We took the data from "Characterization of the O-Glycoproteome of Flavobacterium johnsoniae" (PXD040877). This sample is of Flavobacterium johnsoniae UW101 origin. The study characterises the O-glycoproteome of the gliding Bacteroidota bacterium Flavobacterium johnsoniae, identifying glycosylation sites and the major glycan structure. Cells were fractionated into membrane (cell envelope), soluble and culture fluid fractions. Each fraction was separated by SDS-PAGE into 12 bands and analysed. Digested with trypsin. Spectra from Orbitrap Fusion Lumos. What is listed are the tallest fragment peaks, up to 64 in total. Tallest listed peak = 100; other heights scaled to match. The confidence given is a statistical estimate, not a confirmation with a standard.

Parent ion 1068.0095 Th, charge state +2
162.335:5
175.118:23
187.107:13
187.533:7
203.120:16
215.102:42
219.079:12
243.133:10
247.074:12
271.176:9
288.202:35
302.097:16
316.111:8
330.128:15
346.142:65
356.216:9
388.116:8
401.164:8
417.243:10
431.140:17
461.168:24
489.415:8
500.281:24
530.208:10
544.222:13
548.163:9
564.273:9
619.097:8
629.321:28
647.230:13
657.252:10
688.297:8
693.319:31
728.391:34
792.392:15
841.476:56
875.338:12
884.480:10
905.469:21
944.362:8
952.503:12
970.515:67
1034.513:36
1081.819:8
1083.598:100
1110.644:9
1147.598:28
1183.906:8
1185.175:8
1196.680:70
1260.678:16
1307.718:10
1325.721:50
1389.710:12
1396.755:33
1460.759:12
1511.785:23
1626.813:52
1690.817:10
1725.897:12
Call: VDMVDDAELLELVEM[+15.9949]EIR, probability 99%
Mods: oxidation on M15 | Molecular formula: C90H151N21O34S2 | Precursor error: -6.1 ppm | Matched intensity: 82% | Backbone bonds with an ion: 15 of 17 | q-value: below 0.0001 | From protein: Elongation factor Tu (tuf, A5FIJ9) | Protein's organism: Flavobacterium johnsoniae | Residues whose order the peaks leave open: V1-D2
Peaks accounted for:
175.12,y1
288.20,y2
417.24,y3
564.27,y4
693.32,y5
792.39,y6
905.47,y7
1034.51,y8
1147.60,y9
1260.68,y10
1389.71,y11
1460.76,y12
1690.82,y14
215.10,b2
346.14,b3
875.34,b8
271.18,y2-NH3
500.28,y4-CH4SO
629.32,y5-CH4SO
728.39,y6-CH4SO
841.48,y7-CH4SO
970.52,y8-CH4SO
1083.60,y9-CH4SO
1196.68,y10-CH4SO
1325.72,y11-CH4SO
1396.76,y12-CH4SO
1511.79,y13-CH4SO
1626.81,y14-CH4SO
657.25,b6-H2O
187.11,a2
302.10,DDA internal
316.11,DAE internal
330.13,VDD internal
356.22,ELL internal
401.16,VDDA internal
431.14,DDAE internal
461.17,DMVD internal